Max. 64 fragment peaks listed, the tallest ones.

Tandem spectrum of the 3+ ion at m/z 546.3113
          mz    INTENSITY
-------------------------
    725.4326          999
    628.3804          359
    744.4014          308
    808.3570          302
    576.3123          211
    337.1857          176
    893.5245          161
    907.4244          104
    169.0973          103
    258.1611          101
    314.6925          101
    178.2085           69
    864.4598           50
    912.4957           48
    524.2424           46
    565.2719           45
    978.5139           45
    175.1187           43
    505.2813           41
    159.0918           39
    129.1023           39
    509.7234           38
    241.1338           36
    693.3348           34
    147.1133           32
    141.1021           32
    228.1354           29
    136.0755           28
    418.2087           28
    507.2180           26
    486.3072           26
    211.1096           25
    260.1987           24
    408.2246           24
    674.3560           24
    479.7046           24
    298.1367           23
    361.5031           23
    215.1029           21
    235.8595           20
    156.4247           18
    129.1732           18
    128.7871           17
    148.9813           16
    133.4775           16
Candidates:
1. APAPAPAPAPAPPAATLR, probability 98%
Mods: none
Formula: C75H121N21O20
Calculated mass: 1635.9097 Da
Mass error: +1.5 ppm
Intensity explained: 65%
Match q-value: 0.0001
Stretches of unproven order: A1-P2, A3-P4, P8-A9, P10-A11, P13-L17
Peaks accounted for: 141.1021 a2 | 169.0973 b2 | 175.1187 y1 | 314.6925 y6^2+ | 337.1857 b4 | 408.2246 b5 | 505.2813 b6 | 576.3123 b7 | 628.3804 y6 | 725.4326 y7 | 744.4014 b9 | 893.5245 y9 | 912.4957 b11

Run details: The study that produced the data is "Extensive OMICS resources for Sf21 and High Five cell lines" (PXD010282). Species listed for the study: Spodoptera frugiperda and Trichoplusia ni. The sample: strain: High Five; material: cells; extract: tryptic peptides, high pH reversed-phase prefractionated; method: MaxQuant Andromeda peak list, HCD FTMS. Proteolysis: trypsin. Charge deconvolution was applied to those fragments whose charge was readable.